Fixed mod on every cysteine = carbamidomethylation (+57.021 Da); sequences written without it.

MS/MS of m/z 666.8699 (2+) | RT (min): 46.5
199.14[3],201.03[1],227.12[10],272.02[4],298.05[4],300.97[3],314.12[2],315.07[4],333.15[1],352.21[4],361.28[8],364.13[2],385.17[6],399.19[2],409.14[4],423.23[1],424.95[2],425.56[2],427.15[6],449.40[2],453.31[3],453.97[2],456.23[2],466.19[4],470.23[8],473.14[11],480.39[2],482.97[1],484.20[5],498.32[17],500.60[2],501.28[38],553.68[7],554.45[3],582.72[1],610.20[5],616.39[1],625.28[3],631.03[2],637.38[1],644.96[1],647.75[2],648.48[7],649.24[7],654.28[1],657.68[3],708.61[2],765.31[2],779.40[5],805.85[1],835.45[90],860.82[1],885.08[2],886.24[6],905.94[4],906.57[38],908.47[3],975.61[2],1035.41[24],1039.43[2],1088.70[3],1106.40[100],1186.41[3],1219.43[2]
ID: ILAEAPLAEMFK, probability 0.99
Modified residues: none; Chemical formula: C62H101N13O17S; Share of listed intensity explained: 66%; Backbone bonds with an ion: 9 of 11; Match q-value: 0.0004; Precursor neutral mass: 1331.725 Da; Residues whose order the peaks leave open: P6-L7
Peak labels:
199.14	a2
227.12	b2
298.05	b3
399.19	a4
409.14	b4-H2O
427.15	b4
470.23	a5
480.39	b5-H2O
498.32	b5
553.68	y10++
625.28	y5
779.40	b8
835.45	y7
906.57	y8
908.47	b9
1035.41	y9
1039.43	b10
1106.40	y10
1186.41	b11

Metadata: Species listed for the study: Acetobacterium wieringae and Anaerotignum neopropionicum DSM 3847. The sample: strain: Acetobacterium wieringae strain JM + Anaerotignum neopropionicum DSM 3847; material: cell pellet; treatment: carbon monoxide with 20 mM acetate; medium: basal medium with 1 mM formate, 0.1 g/L yeast extract, 20 mM acetate, CO/N2/CO2 (50:30:20) headspace; time: day 15; extract: SDS lysate, in-gel trypsin digest; fraction: gel slice 2. Digestion: trypsin. Measured on LTQ Orbitrap (CID). Expect fragment mass errors of up to 0.5 m/z.